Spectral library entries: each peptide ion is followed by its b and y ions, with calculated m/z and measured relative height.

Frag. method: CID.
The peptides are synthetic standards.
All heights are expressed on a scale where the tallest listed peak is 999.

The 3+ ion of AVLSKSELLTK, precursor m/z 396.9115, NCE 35
171.113 361 b2
284.197 42 b3
409.753 42 y7++
453.269 361 y8++
509.811 999 y9++
559.345 42 y10++

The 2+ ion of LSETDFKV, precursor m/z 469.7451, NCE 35
201.123 350 b2
246.181 110 y2
330.166 50 b3
369.687 30 y6++
393.250 549 y3
411.206 170 b7++
413.203 80 y7++
431.214 70 b4
508.277 140 y4
546.241 320 b5
609.324 430 y5
693.309 140 b6
738.367 999 y6
821.404 230 b7
825.399 420 y7

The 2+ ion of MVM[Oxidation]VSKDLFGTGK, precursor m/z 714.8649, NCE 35
231.116 38 b2
362.203 154 y4
378.152 269 b3
477.220 77 b4
509.272 154 y5
526.293 38 y10++
564.252 77 b5
599.810 999 y11++
622.356 307 y6
649.345 192 y12++
692.347 192 b6
737.383 192 y7
807.374 230 b7
865.478 192 y8
920.458 77 b8
952.510 615 y9
1051.578 346 y10
1067.526 77 b9
1198.614 115 y11
1225.596 38 b11
1282.617 38 b12

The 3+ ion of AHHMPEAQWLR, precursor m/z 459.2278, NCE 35
175.119 140 y1
209.103 70 b2
237.645 30 y3++
239.105 20 b4++
288.203 220 y2
301.674 50 y4++
337.193 90 y5++
346.162 120 b3
352.153 509 b6++
387.671 639 b7++
401.714 50 y6++
450.240 999 y7++
451.701 619 b8++
474.282 779 y3
477.203 240 b4
515.761 70 y8++
544.740 110 b9++
574.255 20 b5
584.290 60 y9++
601.282 100 b10++
602.341 480 y4
673.378 280 y5
703.298 90 b6
774.335 100 b7
802.421 40 y6
899.473 50 y7
902.394 50 b8

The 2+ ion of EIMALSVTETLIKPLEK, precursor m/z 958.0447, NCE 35
445.212 133 b4
471.305 67 y8++
486.292 733 y4
558.296 133 b5
614.387 533 y5
679.401 67 y12++
715.402 266 b13++
727.471 266 y6
735.943 133 y13++
744.396 133 b7
771.461 266 y14++
820.471 200 b15++
836.981 266 y15++
840.555 266 y7
884.992 133 b16++
893.523 133 y16++
941.603 466 y8
1070.646 333 y9
1075.534 67 b10
1171.693 999 y10
1270.762 333 y11
1301.702 133 b12
1357.794 799 y12
1470.878 200 y13
1541.915 67 y14